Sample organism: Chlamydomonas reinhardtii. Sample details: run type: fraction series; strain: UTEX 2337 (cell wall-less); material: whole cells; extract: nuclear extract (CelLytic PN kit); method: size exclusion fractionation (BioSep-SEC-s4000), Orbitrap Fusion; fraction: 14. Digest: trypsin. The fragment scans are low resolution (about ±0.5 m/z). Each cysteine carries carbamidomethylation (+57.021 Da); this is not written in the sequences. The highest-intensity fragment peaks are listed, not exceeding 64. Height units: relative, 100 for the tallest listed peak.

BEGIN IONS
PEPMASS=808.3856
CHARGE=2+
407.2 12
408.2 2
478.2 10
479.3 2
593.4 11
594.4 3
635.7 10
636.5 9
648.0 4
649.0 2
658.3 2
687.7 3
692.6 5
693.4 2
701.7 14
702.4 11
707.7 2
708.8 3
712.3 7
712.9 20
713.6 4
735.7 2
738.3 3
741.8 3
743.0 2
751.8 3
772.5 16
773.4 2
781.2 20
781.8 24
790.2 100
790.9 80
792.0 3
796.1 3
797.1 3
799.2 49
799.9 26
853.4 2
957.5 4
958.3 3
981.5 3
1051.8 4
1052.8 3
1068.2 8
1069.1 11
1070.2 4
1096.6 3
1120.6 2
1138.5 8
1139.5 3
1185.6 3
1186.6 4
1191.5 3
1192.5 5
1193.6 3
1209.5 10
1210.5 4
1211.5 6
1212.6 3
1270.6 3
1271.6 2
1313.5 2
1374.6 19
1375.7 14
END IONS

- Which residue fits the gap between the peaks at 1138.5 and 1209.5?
  The gap equals 71.0 and corresponds to alanine (A), which has a residue mass of 71.0.

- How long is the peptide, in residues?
  Residue count: 13.

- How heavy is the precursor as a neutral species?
  Applying (m/z − 1.00728) × 2 yields 1614.757 Da.

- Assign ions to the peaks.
  p-H2O(2+) (799.2) | y11 (1374.6) | y11 M+1 (1375.7) | y3 (407.2) | y4 (478.2) | b10 (1209.5) | b9 (1138.5) | y10 (1211.5) | b10-NH3 (1192.5) | b10 M+1 (1210.5) | y6 (738.3) | b9 M+1 (1139.5) | y9 (1096.6) | b10-H2O (1191.5) | y10 M+1 (1212.6) | y8 (981.5) | y3 M+1 (408.2) | b9-H2O (1120.6) | y7 (853.4) | y4 M+1 (479.3)

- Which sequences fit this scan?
    LQYDDQDFIAPYK (confident, 99%)

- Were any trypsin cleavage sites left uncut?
  Missed cleavages: none.

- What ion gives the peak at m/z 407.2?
  m/z: 407.2 | Ion: y3 | Description: the last 3 residues (PYK), charge 1+